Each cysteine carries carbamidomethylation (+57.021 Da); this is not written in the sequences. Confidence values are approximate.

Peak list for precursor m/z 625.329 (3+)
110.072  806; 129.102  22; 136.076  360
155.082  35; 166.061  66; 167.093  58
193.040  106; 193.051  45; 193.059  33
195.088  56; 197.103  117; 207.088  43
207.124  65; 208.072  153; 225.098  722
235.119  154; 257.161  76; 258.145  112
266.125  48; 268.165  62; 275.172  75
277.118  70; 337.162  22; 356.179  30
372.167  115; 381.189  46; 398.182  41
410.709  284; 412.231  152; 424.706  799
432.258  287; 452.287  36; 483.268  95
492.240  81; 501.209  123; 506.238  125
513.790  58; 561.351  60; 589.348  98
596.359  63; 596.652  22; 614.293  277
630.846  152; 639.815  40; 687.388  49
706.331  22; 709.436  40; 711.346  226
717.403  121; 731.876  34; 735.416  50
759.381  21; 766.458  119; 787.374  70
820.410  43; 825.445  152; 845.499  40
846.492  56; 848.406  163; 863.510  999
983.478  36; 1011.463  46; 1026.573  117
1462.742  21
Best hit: SHFELPHYPGLLAHQK
Confidence in the match: 99%
Molecular formula: C88H128N24O22
Protein: Mucin-7 (MUC7, Q8TAX7)
Position in protein: 41-56
Order not shown by the fragments: S1-H2, Q15-K16
Assignments: imm. H (110.072) | y1-H2O (129.102) | imm. Y (136.076) | int. PG (155.082) | a2 (197.103) | b2-H2O (207.088) | int. PH-CO (207.124) | b2 (225.098) | int. PH (235.119) | y2-H2O (257.161) | y2-NH3 (258.145) | int. HQ (266.125) | int. PGL (268.165) | y2 (275.172) | int. FE (277.118) | int. AHQ (337.162) | b6++ (356.179) | b3 (372.167) | int. PHY (398.182) | y3 (412.231) | b7++ (424.706) | y8++ (432.258) | int. PGLLA (452.287) | y4 (483.268) | b4 (501.209) | b8++ (506.238) | y9++ (513.790) | int. PGLLAH (589.348) | b5 (614.293) | y11++ (630.846) | b11++ (639.815) | y12++ (687.388) | y6 (709.436) | b6 (711.346) | b13++ (731.876) | y7 (766.458) | a7 (820.410) | y14++ (825.445) | y8-NH3 (846.492) | b7 (848.406) | y8 (863.510) | a8 (983.478) | b8 (1011.463) | y9 (1026.573) | b13 (1462.742)

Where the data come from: The sample material stems from Homo sapiens. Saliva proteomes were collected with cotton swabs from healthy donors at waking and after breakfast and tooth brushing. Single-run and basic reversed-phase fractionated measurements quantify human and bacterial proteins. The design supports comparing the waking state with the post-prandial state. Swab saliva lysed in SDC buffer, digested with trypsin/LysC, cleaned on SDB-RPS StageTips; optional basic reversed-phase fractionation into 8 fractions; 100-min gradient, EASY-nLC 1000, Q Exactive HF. The sample: material: saliva; clinical group: healthy; fraction: 7. Proteolysis: trypsin. Ion dissociation was performed by HCD.